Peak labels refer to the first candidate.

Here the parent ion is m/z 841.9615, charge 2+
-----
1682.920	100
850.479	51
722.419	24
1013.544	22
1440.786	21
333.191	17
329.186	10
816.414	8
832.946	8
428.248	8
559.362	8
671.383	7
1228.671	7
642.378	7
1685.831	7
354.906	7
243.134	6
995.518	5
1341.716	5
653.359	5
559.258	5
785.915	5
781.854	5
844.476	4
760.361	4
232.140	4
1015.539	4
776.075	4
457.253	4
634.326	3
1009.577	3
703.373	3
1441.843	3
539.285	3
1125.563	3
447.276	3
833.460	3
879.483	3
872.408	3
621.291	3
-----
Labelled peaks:
232.140 y2 +GR
333.191 y3 +T
559.362 y5 +LL
722.419 y6 +Y
850.479 y7 +Q
1013.544 y8 +Y
1341.716 y10 +NK(hib)
1440.786 y11 +V
243.134 b2 +LE
816.414 b6-NH3
1682.920 precursor
428.248 internal VNK(hib)
Putative peptide: LEVNK(hib)YQYLLTGR
Est. probability: 0.90
Precursor error: +2.7 ppm
Matched intensity: 67%
Cleavages seen: 8 of 12
Protein: Metalloproteinase inhibitor 3 (Timp3, P39876)
Precursor neutral mass: 1681.908 Da

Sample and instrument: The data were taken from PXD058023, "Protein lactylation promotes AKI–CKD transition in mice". Sample species: Mus musculus. Recorded for this sample: material: kidney. Cleavage enzyme: trypsin. Note that the instrument was timsTOF Pro. Where isotope peaks gave a fragment's charge, it was converted to its singly charged m/z.